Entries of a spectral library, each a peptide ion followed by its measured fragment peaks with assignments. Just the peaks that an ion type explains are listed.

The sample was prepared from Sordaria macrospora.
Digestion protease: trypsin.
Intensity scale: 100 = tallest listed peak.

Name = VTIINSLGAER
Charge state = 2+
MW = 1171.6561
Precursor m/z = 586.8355
Ion m/z	Int. %	label
86.0970	66	imm. L/I
173.1285	20	a2
175.1191	11	y1
183.1126	13	b2-H2O
187.1437	10	internal TI-CO
199.1805	15	internal II-CO
201.1233	23	b2
215.1385	7	internal TI
227.1752	5	internal II
228.1342	2	internal IN
296.1965	43	b3-H2O
297.1555	2	internal INS-H2O
314.2076	7	b3
315.1674	1	internal INS
328.2228	2	internal TII
375.1999	3	y3
399.2959	2	a4
427.2915	2	b4
432.2203	20	y4
545.3032	15	y5
632.3362	25	y6
728.3698	5	y7-H2O
729.3524	9	y7-NH3
746.3779	100	y7
841.4504	1	y8-H2O
842.4316	6	y8-NH3
859.4626	81	y8
955.5224	3	y9-NH3
972.5462	34	y9
1073.5861	6	y10
Posterior probability: 0.99

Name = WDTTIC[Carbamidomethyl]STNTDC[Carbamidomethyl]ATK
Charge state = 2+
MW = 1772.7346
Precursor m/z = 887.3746
Ion m/z	Int. %	label
129.1020	2	y1-H2O
133.0428	1	imm. C(cam)
147.1126	2	y1
159.0915	20	imm. W
185.0911	4	internal TT-H2O
203.1026	2	internal TT
248.1604	4	y2
274.1208	4	a2
302.1130	16	b2
319.1980	3	y3
385.1508	5	b3-H2O
403.1611	8	b3
431.2130	2	internal DTTI
476.2115	1	a4
479.2267	14	y4
486.1958	16	b4-H2O
504.2089	4	b4
589.2983	5	a5
594.2545	7	y5
599.2798	5	b5-H2O
617.2909	3	b5
695.3032	8	y6
792.3213	1	y7-NH3
809.3462	12	y7
910.3961	15	y8
979.4132	3	y9-H2O
997.4235	39	y9
1139.4529	8	y10-H2O
1140.4205	7	y10-NH3
1157.4554	100	y10
1270.5403	28	y11
1371.5823	18	y12
1472.6360	10	y13
1587.6626	7	y14
Posterior probability: 0.99

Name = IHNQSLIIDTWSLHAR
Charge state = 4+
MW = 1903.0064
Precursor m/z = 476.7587
Ion m/z	Int. %	label
159.0914	28	imm. W
173.1284	4	internal SL-CO
175.1189	12	y1
189.0865	6	internal DT-CO
201.1234	9	internal SL
217.0812	6	internal DT
229.1174	15	internal ID
243.1075	5	internal NQ
246.1554	15	y2
251.1501	24	b2
252.1090	6	internal HN
281.6400	10	b5-H2O++
282.1320	6	b5-NH3++
288.1335	7	internal TW
330.1649	5	internal IDT
365.1918	13	b3
383.2144	28	y3
493.2470	35	b4
496.2985	25	y4
540.7822	5	y9-H2O++
552.2858	4	a5
562.2719	34	b5-H2O
565.3156	4	y5-H2O
580.2805	44	b5
583.3296	100	y5
665.3679	6	a6
675.3548	28	b6-H2O
676.3467	11	b6-NH3
693.3668	42	b6
752.3868	14	y6-NH3
769.4094	80	y6
806.4504	12	b7
870.4569	65	y7
967.4756	22	y8-H2O
968.4520	5	y8-NH3
985.4859	81	y8
1098.5615	35	y9
1211.6492	6	y10
Posterior probability: 0.99

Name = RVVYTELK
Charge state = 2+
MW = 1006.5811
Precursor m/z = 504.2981
Ion m/z	Int. %	label
72.0813	9	imm. V
74.0607	3	imm. T
84.0448	3	imm. E-H2O
84.0812	25	imm. K-NH3
86.0968	47	imm. L/I
101.1078	3	imm. K
102.0553	13	imm. E
112.0869	1	imm. R-NH3
129.1024	48	y1-H2O
130.0864	31	y1-NH3
136.0755	12	imm. Y
147.1126	55	y1
242.1859	7	y2-H2O
243.1701	1	y2-NH3
260.1974	43	y2
301.1780	3	b5-H2O++
355.2470	4	b3
365.6967	2	b6-H2O++
371.2305	4	y3-H2O
389.2419	1	y3
518.3098	9	b4
591.3632	2	a5
601.3457	11	b5-H2O
619.3561	12	b5
730.3864	4	b6-H2O
731.3704	4	b6-NH3
748.3986	100	b6
752.4263	1	y6
833.4818	12	y7-H2O
861.4829	26	b7
Posterior probability: 0.99